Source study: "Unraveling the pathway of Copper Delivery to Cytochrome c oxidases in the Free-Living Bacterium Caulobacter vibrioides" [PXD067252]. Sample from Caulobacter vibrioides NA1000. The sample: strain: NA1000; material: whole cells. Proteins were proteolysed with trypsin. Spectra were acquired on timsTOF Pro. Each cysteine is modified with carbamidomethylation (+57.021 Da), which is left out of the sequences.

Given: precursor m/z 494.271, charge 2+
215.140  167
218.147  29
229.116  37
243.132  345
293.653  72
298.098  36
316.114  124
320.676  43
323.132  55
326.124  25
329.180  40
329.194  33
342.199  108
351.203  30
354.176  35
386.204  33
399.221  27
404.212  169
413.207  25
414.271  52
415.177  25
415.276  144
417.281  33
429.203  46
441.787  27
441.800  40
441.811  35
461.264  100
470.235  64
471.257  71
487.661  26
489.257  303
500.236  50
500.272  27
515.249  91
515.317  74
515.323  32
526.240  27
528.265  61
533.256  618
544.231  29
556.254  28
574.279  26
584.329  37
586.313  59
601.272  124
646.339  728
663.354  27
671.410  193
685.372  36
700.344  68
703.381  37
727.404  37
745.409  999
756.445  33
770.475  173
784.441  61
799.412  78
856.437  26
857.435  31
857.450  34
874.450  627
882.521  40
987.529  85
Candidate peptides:
  IEVIEGEAK - 99%
Mods: none | Elemental formula: C43H74N10O16 | Calculated mass: 986.5284 Da | Matched intensity: 62% | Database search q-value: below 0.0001 | From protein: Dihydrolipoyl dehydrogenase (CCNA_01805, A0A0H3C955) | Location: 107-115 | Residues whose order the peaks leave open: G6-E7, A8-K9
Fragment assignments:
215.140	a2
218.147	y2
229.116	EV internal
243.132	b2
316.114	EGE internal
329.180	y3-H2O
342.199	b3
386.204	y4-H2O
399.221	VIEG internal
404.212	y4
515.249	y5-H2O
533.256	y5
584.329	b5
646.339	y6
727.404	y7-H2O
745.409	y7
856.437	y8-H2O
857.435	y8-NH3
874.450	y8
987.529	p
Further peaks fit a co-eluting peptide: FRGQPVVVMGHEK, 3+, precursor 495.27. Ions: y4 470.235, b4 489.257, b5 586.313, y5 601.272, b6 685.372, y6 700.344, b7 784.441, y7 799.412